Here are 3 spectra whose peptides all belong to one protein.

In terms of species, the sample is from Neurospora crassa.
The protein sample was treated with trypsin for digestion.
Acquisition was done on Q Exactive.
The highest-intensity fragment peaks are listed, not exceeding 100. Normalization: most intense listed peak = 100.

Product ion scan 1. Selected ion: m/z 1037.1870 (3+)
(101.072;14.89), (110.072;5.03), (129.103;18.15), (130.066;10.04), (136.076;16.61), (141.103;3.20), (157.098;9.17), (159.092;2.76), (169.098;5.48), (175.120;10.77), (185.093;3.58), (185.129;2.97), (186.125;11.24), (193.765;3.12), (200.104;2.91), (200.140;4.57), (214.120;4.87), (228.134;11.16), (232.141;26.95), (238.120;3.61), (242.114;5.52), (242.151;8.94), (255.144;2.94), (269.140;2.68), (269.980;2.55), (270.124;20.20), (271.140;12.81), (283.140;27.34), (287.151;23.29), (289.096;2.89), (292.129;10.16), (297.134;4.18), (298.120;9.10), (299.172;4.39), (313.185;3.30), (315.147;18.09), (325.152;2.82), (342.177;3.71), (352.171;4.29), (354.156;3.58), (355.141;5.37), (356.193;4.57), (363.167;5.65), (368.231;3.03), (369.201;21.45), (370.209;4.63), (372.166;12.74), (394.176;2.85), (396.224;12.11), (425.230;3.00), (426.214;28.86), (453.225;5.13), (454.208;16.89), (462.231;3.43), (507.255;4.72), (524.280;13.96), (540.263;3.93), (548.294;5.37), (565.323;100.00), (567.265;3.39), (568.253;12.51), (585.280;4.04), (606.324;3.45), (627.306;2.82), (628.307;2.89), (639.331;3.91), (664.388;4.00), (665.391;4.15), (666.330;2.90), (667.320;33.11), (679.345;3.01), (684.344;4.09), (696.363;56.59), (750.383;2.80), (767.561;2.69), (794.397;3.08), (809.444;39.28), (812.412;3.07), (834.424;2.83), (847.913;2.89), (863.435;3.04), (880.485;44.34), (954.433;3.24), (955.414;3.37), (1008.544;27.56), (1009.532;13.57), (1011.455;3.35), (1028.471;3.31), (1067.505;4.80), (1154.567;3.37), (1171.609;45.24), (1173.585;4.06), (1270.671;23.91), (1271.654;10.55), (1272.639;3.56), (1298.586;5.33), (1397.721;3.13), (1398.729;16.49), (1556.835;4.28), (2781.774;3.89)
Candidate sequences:
#1 QWGVNVQC[+57.0215]LSGSPANLQVYQAIMPVHGR	99%
Fragment assignments: 101.072 -> a1, 110.072 -> imm H, 129.103 -> GV-CO internal, 136.076 -> imm Y, 141.103 -> PA-CO internal, 157.098 -> GV internal, 159.092 -> imm W, 169.098 -> PA internal, 175.120 -> y1, 185.093 -> SP internal, 185.129 -> AI internal, 186.125 -> VN-CO internal, 200.104 -> QA internal, 200.140 -> VQ-CO internal, 214.120 -> VN internal, 228.134 -> VQ internal, 232.141 -> y2, 242.114 -> GSP internal, 242.151 -> LQ internal, 271.140 -> GVN internal, 283.140 -> PAN internal, 287.151 -> a2, 289.096 -> QC[+57.0215] internal, 292.129 -> YQ internal, 297.134 -> b2-H2O, 298.120 -> b2-NH3, 299.172 -> ANL internal, 315.147 -> b2, 342.177 -> NVQ internal, 352.171 -> y3-NH3, 354.156 -> b3-H2O, 355.141 -> b3-NH3, 356.193 -> NLQ internal, 363.167 -> YQA internal, 369.201 -> y3, 370.209 -> GVNV internal, 372.166 -> b3, 396.224 -> PANL internal, 453.225 -> b4-H2O, 454.208 -> b4-NH3, 548.294 -> y5-NH3, 565.323 -> y5, 567.265 -> b5-H2O, 568.253 -> b5-NH3, 585.280 -> b5, 666.330 -> b6-H2O, 667.320 -> b6-NH3, 679.345 -> y6-NH3, 684.344 -> b6, 696.363 -> y6, 794.397 -> b7-H2O, 809.444 -> y7, 812.412 -> b7, 880.485 -> y8, 954.433 -> b8-H2O, 955.414 -> b8-NH3, 1008.544 -> y9, 1067.505 -> b9-H2O, 1154.567 -> y10-NH3, 1171.609 -> y10, 1270.671 -> y11, 1298.586 -> b12-H2O, 1398.729 -> y12

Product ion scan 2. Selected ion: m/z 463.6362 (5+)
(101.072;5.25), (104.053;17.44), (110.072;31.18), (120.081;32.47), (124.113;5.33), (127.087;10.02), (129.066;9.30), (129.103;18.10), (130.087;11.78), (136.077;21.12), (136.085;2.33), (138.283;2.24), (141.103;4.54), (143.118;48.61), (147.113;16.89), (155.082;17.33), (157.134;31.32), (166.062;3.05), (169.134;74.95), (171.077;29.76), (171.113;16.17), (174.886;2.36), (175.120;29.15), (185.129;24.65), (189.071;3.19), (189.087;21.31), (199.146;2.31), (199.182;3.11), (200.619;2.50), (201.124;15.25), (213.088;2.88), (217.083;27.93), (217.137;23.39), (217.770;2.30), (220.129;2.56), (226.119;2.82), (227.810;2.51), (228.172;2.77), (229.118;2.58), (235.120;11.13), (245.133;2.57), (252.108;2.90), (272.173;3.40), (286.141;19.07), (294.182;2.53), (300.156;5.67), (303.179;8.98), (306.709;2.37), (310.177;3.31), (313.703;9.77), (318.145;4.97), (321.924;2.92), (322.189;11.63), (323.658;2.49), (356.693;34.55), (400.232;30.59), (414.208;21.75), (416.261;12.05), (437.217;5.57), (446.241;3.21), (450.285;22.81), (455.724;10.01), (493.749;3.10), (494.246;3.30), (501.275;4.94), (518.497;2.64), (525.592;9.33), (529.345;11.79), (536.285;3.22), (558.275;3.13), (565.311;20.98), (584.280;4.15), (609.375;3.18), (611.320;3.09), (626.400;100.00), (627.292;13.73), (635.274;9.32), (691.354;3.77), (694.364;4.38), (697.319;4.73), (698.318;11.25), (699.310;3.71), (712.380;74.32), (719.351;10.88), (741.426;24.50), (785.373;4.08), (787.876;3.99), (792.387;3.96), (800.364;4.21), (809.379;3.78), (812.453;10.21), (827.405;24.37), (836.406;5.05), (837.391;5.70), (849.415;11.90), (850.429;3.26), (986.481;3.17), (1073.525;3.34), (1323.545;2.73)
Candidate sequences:
#1 LMGLDLPHGGHLSHGYQTPQR	99%
Fragment assignments: 101.072 -> imm Q, 104.053 -> imm M, 110.072 -> imm H, 136.077 -> imm Y, 175.120 -> y1, 200.619 -> y3++, 217.137 -> a2, 245.133 -> b2, 252.108 -> HGG internal, 286.141 -> GLD internal, 303.179 -> y2, 400.232 -> y3, 493.749 -> y8++, 494.246 -> y8++ M+1, 501.275 -> y4, 525.592 -> y14+++, 611.320 -> y5-H2O, 719.351 -> y13++, 787.876 -> y14++, 792.387 -> y6, 827.405 -> y15-H2O++, 836.406 -> y15++, 849.415 -> y7, 986.481 -> y8, 1073.525 -> y9

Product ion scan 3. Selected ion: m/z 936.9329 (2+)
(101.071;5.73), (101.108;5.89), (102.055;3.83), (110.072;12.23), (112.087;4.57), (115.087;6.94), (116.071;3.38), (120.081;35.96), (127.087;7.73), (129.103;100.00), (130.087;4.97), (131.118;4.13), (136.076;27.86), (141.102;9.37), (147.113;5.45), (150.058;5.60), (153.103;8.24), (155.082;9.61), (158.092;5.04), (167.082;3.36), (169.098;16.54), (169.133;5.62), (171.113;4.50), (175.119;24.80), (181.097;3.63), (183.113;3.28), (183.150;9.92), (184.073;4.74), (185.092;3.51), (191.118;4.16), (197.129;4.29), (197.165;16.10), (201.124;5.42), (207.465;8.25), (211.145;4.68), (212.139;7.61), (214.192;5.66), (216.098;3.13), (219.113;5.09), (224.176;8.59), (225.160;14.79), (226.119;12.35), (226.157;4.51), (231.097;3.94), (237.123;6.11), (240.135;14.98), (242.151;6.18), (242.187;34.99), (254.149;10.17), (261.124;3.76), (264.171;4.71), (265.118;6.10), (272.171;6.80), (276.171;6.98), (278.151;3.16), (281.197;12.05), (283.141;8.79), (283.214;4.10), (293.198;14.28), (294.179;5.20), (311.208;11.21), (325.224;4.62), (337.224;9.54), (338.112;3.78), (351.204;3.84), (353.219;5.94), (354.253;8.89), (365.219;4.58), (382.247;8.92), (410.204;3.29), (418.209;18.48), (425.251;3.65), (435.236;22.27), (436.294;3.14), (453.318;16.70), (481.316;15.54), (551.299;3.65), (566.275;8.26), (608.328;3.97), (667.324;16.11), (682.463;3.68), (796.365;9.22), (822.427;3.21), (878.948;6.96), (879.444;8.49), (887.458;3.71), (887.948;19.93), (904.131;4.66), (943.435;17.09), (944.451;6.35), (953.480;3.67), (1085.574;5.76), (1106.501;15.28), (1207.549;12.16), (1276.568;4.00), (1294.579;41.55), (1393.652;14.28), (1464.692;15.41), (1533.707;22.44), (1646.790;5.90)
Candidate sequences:
#1 KIS[+79.9663]AVSTYFETMPYR	99%
Fragment assignments: 101.108 -> a1, 102.055 -> imm E, 112.087 -> imm R-NH3, 120.081 -> imm F, 136.076 -> imm Y, 158.092 -> y1-NH3, 171.113 -> AV internal, 175.119 -> y1, 214.192 -> a2, 224.176 -> b2-H2O, 225.160 -> b2-NH3, 231.097 -> ET internal, 237.123 -> TY-CO internal, 242.187 -> b2, 261.124 -> PY internal, 265.118 -> TY internal, 311.208 -> b3-H3PO4, 338.112 -> S[+79.9663]AV internal, 382.247 -> b4-H3PO4, 418.209 -> y3-NH3, 435.236 -> y3, 481.316 -> b5-H3PO4, 566.275 -> y4, 667.324 -> y5, 796.365 -> y6, 887.948 -> precursor-H3PO4++, 943.435 -> y7, 1106.501 -> y8, 1207.549 -> y9, 1276.568 -> y10-H2O, 1294.579 -> y10, 1393.652 -> y11, 1464.692 -> y12, 1533.707 -> y13-H3PO4, 1646.790 -> y14-H3PO4

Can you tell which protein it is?
Serine hydroxymethyltransferase, cytosolic (for, P34898).

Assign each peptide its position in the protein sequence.
QWGVNVQCLSGSPANLQVYQAIMPVHGR (102-129), LMGLDLPHGGHLSHGYQTPQR (130-150), KISAVSTYFETMPYR (151-165).

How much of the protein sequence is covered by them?
The covered part amounts to 64 of 480 residues (13%).